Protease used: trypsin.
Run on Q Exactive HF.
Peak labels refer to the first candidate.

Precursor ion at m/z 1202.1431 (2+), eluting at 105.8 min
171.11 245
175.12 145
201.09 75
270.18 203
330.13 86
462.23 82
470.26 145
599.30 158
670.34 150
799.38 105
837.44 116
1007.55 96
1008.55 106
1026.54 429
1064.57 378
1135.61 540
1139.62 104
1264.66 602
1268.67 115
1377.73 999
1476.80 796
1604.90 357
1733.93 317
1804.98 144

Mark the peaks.
1377.73 y13 | 1476.80 y14 | 1264.66 y12 | 1135.61 y11 | 1026.54 b10 | 1064.57 y10 | 1604.90 y15 | 1733.93 y16 | 171.11 b2 | 270.18 b3 | 599.30 b6 | 670.34 b7 | 470.26 b5 | 175.12 y1 | 1804.98 y17 | 837.44 y7 | 1268.67 b12 | 1008.55 b10-H2O | 799.38 b8 | 1139.62 b11 | 1007.55 y9 | 330.13 int AEE | 462.23 y4 | 201.09 int AE

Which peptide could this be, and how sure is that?
AVVAEEAEKVIEAGGLYVLGTER
ID confidence: very strong, 99%
Close rivals: none

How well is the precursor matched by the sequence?
The error is +1.0 ppm relative to the theoretical m/z of 1202.1419.

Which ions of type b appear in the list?
b2, b3, b5, b6, b7, b8, b10, b11 and b12.

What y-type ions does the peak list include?
y1, y4, y7, y9, y10, y11, y12, y13, y14, y15, y16 and y17.